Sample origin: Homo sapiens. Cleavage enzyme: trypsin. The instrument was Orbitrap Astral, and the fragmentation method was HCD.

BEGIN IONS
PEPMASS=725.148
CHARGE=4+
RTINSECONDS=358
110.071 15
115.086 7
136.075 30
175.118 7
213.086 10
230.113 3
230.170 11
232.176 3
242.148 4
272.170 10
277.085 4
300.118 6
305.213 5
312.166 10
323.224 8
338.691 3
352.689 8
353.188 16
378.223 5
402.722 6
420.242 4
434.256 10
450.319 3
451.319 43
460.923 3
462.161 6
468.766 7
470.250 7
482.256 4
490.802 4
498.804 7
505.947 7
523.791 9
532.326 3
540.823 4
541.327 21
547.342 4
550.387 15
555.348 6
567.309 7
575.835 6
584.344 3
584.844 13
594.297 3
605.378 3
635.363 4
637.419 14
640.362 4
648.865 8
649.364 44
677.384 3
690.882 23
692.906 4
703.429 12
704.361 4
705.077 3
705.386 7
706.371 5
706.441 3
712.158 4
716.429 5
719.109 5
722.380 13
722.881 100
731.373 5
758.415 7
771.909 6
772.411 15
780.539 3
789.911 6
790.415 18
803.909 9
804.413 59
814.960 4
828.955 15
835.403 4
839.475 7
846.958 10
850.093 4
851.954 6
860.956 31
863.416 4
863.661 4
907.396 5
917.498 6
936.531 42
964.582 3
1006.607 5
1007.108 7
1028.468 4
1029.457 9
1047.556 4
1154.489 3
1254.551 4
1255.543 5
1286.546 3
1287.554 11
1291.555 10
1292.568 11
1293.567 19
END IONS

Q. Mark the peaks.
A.
y1 +K(+304.21)	451.319
y2 +V	550.387
y3 +S	637.419
y5 +DS	839.475
y5(2+)	420.242
y6 +P	936.531
y6(2+)	468.766
b4(2+)	490.802
b5(2+) +T	541.327
b6(2+) +S	584.844
b7(2+) +E	649.364
b8(2+) +M(+15.99)	722.881
b9(2+) +Y	804.413
b10(2+) +L	860.956
b11(2+) +I	917.498
y4-H2O	706.441
y7-NH3	1047.556
y7-H2O(2+)	523.791
b5-H2O(2+)	532.326
b6-H2O(2+)	575.835
b7-H2O(2+)	640.362
b10-H2O(2+)	851.954
internal-PD	213.086
internal-IQ	242.148
internal-EM(+15.99)	277.085
internal-PDS	300.118
immonium Y	136.075
whole tag	305.213

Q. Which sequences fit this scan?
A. (+304.21)-K(+304.21)GGETSEM(+15.99)YLIQPDSSVK(+304.21) [confident]

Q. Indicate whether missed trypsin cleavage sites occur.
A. The number of missed sites is 1: after K1.